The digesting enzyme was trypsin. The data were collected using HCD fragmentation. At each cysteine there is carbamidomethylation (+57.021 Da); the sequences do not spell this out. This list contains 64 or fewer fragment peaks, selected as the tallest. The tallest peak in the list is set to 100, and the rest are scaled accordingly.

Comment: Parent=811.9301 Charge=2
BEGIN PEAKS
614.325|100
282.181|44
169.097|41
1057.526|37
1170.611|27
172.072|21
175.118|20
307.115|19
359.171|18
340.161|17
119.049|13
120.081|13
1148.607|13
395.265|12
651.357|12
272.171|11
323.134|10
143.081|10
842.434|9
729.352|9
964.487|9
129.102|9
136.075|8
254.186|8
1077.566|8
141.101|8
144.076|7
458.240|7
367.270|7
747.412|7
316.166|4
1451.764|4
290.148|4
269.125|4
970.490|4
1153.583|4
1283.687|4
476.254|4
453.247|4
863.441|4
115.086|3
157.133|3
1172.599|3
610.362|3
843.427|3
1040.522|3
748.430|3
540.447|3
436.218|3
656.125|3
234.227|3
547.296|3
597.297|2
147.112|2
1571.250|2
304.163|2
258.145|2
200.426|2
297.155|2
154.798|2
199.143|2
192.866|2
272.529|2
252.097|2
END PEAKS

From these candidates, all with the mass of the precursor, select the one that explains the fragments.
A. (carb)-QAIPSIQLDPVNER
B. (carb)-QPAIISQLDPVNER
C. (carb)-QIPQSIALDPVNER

Select B ((carb)-QPAIISQLDPVNER). The b and y ions that match come to 10 for A, 13 for B and 8 for C.

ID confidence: 0.99
Fragment assignments:
175.12,y1
304.16,y2
614.33,y5
729.35,y6
842.43,y7
970.49,y8
1057.53,y9
1170.61,y10
1283.69,y11
172.07,b1
269.13,b2
340.16,b3
453.25,b4
597.30,y5-NH3
1153.58,y10-NH3
252.10,b2-NH3
323.13,b3-NH3
436.22,b4-NH3
144.08,a1
141.10,internal PA-CO
169.10,internal PA
282.18,internal PAI
395.27,internal PAII